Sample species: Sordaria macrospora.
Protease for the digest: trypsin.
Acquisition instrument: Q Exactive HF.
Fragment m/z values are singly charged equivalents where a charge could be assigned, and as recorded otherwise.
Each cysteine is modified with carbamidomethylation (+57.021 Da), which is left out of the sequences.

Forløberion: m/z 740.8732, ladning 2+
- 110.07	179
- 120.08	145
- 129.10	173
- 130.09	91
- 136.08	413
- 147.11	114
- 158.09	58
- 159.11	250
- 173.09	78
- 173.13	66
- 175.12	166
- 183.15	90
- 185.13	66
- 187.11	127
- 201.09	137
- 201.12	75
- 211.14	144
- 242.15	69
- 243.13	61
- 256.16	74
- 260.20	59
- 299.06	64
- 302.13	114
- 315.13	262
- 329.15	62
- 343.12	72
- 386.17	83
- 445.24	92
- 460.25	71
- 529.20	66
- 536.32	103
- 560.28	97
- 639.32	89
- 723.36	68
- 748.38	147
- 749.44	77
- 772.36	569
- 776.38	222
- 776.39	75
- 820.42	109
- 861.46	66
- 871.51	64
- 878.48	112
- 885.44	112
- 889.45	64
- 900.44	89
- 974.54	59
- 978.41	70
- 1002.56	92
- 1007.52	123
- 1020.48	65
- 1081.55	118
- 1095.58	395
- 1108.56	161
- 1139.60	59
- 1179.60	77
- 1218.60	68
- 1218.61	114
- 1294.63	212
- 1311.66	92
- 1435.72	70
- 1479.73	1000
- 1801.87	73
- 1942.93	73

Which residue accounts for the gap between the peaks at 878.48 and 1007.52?
Subtraction gives 129.04, which matches the residue mass of glutamate (E) (129.04).

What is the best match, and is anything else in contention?
SVDATEENVTLFR, 90%

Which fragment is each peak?
120.08 (immonium F); 158.09 (y1-NH3); 159.11 (a2); 175.12 (y1); 187.11 (b2); 302.13 (b3); 536.32 (y4); 749.44 (y6); 861.46 (y7-NH3); 878.48 (y7); 1007.52 (y8); 1108.56 (y9); 1179.60 (y10); 1294.63 (y11)

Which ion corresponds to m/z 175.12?
For m/z 175.12, the assignment is y1: the last residue (R), charge 1+.

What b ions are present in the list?
b2 and b3.

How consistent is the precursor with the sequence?
We calculate m/z 740.8675, so the error is +7.6 ppm.

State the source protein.
PX domain-containing protein (SMACR_01604, A0A8S9A2C1), residues 386 to 398.